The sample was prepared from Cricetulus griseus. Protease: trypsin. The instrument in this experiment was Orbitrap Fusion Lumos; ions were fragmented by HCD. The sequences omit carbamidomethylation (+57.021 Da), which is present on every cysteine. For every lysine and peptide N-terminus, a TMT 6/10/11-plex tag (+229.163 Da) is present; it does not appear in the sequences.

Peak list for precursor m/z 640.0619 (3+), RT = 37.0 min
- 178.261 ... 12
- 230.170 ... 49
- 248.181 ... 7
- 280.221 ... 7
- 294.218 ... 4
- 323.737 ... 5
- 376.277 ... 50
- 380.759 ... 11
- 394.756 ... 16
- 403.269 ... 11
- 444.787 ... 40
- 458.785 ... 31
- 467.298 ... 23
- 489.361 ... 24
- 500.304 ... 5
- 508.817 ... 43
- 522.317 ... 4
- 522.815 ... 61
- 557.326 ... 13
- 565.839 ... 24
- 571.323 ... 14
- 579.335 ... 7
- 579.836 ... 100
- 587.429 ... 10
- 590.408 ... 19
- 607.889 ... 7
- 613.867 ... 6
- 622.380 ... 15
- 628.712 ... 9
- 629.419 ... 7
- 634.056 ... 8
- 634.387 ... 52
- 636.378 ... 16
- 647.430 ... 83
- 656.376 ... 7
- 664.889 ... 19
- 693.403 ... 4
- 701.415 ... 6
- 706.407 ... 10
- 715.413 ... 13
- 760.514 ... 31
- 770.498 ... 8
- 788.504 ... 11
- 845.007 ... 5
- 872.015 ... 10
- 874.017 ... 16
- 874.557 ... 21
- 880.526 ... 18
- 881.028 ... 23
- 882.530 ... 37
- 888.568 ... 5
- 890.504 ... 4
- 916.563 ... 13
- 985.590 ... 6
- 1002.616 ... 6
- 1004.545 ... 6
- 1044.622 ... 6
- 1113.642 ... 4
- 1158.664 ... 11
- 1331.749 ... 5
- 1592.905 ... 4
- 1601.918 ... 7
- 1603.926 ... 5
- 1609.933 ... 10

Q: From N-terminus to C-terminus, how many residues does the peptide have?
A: 11 amino acid residues.

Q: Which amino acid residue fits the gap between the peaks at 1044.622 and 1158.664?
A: Gap: 114.042 | Match: asparagine (N) | Residue mass: 114.043

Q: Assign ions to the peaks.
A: [(376.277, "y1 +K"), (489.361, "y2 +I"), (590.408, "y3 +T"), (647.430, "y4 +G"), (760.514, "y5 +L"), (380.759, "y5++"), (874.557, "y6 +N"), (1002.616, "y7 +Q"), (565.839, "y8++ +Q"), (1331.749, "y10 +SN"), (587.429, "b1 +K"), (294.218, "b1++"), (788.504, "b3 +SN"), (394.756, "b3++"), (916.563, "b4 +Q"), (458.785, "b4++"), (1044.622, "b5 +Q"), (522.815, "b5++"), (1158.664, "b6 +N"), (579.836, "b6++"), (636.378, "b7++ +L"), (664.889, "b8++ +G"), (715.413, "b9++ +T"), (629.419, "y4-H2O"), (985.590, "y7-NH3"), (1113.642, "y8-NH3"), (557.326, "y8-NH3++"), (770.498, "b3-H2O"), (571.323, "b6-NH3++"), (656.376, "b8-NH3++"), (706.407, "b9-H2O++"), (888.568, "a4"), (634.056, "p-H2O+++"), (634.387, "p-NH3+++"), (230.170, "whole tag")]

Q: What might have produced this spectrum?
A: KSNQQNLGTIK
Reliability: near certain

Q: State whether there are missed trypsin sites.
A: Yes, 1; the enzyme did not cut after K1.

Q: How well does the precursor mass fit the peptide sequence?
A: The deviation from the calculated m/z of 640.0611 is +1.2 ppm.

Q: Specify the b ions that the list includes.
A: b1, b3, b4, b5, b6, b7, b8 and b9.